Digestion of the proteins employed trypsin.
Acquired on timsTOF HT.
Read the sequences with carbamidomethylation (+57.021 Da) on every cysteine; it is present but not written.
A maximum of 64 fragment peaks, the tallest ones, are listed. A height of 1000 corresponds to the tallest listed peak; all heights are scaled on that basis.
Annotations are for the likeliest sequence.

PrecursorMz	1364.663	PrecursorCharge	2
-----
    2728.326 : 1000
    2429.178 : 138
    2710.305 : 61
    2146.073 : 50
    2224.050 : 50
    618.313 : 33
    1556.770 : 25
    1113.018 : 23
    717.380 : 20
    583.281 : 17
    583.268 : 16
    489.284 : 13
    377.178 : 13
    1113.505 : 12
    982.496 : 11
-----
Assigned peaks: 489.284 y4+, 583.268 b6+, 618.313 y5+, 717.380 y6+, 2146.073 y20+, 2429.178 y23+, 2728.326 prec+
ID: DLAPDAPVTTQVSTDSNAEVVENSLR (possible)
Precursor neutral mass: 2727.311 Da